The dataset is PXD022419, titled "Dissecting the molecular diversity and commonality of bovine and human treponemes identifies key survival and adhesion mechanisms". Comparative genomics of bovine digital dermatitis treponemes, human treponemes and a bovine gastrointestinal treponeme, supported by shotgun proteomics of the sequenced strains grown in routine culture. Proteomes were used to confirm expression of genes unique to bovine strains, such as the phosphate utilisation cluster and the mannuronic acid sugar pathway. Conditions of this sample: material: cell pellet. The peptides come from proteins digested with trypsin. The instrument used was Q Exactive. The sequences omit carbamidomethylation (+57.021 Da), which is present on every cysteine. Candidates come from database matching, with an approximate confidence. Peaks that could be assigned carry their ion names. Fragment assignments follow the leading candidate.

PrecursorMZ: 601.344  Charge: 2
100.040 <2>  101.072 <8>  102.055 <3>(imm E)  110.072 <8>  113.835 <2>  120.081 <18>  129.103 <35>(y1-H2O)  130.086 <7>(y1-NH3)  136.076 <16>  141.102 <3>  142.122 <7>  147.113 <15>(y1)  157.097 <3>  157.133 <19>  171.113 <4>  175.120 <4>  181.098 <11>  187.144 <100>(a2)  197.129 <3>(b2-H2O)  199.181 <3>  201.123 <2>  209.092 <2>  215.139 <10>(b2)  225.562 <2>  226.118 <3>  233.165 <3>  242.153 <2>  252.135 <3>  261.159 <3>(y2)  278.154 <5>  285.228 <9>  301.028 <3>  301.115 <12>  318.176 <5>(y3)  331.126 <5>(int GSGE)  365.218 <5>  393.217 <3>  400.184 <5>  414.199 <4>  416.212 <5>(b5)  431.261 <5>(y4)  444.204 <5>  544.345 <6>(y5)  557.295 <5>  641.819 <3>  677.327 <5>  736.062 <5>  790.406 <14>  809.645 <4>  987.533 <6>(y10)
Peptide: TIGSGEILLGNK
Estimated confidence: very strong
PTMs: none
Calculated mass: 1200.6714 Da
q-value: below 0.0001